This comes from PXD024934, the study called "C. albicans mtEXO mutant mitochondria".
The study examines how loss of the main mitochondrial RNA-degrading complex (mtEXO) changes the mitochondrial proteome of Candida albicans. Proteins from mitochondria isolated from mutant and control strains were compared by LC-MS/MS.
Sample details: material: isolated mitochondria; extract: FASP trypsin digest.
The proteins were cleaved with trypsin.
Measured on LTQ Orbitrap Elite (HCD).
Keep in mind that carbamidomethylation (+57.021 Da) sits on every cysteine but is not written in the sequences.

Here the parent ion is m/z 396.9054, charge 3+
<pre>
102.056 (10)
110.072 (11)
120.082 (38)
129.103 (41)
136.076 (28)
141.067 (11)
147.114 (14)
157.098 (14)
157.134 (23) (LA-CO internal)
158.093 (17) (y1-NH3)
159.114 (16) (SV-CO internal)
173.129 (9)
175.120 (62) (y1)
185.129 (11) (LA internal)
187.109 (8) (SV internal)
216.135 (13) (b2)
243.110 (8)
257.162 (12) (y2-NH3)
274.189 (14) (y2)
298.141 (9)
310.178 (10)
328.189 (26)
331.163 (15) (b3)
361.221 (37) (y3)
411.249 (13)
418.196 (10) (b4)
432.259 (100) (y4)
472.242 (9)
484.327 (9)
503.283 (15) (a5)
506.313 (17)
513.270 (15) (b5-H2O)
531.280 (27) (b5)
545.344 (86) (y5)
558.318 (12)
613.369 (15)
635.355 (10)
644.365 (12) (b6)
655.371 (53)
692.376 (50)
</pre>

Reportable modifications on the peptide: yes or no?
No modifications to list.

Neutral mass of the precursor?
Computed: 1187.694 Da. Method: (m/z − 1.00728) × 3.

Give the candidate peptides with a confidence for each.
SKDSIILASVR
Confidence: 0.99
Lower-ranked matches: -

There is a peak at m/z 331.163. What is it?
The peak at m/z 331.163 is assigned to b3, which represents the first 3 residues (SKD), charge 1+.

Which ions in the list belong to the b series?
b2, b3, b4, b5 and b6.

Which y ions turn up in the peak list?
y1, y2, y3, y4 and y5.

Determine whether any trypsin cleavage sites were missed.
Yes; the enzyme missed 1, after K2.